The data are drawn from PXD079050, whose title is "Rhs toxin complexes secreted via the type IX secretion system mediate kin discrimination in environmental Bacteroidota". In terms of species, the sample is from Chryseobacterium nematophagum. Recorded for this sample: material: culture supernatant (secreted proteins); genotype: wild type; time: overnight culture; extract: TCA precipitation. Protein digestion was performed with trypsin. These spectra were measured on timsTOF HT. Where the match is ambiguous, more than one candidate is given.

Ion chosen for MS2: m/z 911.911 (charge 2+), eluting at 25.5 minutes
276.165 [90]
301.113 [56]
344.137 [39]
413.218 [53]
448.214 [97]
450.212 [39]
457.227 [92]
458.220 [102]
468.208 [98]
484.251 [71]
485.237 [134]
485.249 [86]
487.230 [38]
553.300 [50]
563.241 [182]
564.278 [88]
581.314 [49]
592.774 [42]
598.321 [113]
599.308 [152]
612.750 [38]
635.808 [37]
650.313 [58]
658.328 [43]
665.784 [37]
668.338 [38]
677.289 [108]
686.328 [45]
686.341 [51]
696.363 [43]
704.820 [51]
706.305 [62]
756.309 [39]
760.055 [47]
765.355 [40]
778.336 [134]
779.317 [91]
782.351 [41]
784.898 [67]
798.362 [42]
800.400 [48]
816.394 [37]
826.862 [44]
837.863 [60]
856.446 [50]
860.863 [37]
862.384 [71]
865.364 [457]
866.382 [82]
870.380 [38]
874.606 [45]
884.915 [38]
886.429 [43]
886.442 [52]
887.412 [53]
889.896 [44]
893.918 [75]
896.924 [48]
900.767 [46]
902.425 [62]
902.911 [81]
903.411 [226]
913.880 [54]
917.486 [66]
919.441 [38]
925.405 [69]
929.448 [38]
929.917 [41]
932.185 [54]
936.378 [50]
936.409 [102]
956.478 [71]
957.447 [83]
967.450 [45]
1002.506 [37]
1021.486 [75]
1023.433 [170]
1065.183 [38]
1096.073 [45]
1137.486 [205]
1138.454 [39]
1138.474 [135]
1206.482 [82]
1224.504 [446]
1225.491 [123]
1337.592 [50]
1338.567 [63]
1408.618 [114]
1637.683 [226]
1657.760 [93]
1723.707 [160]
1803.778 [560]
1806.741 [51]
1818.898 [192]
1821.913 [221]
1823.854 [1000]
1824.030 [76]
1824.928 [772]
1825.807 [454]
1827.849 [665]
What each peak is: 276.17 y2 +TR, 448.21 y4 +GD, 563.24 y5 +D, 677.29 y6 +N, 778.34 y7 +T, 865.36 y8 +S, 936.41 y9 +A, 1023.43 y10 +S, 1137.49 y11 +N, 1224.50 y12 +S, 612.75 y12++, 1337.59 y13 +L, 1408.62 y14 +A, 704.82 y14++, 1637.68 y16 +N[Deamidated]N, 485.24 b5, 598.32 b6 +L, 886.43 b9 +SNS, 957.45 b10 +A, 1206.48 y12-H2O, 468.21 b5-NH3, 902.43 parent-H2O++, 902.91 parent-NH3++, 301.11 int AN[Deamidated]N, 903.41 parent-NH3++ 13C
Assignment: LAN[Deamidated]NALSNSASTNDGDTR as its M+1 isotope
How sure: 0.55
Also possible: LANN[Deamidated]ALSNSASTNDGDTR as its M+1 isotope [0.25]; LAN[Deamidated]N[Deamidated]ALSNSASTNDGDTR [0.05]
The extra dalton could be deamidation or an isotope peak.
Observed mass: 1821.807 Da (M+1 peak)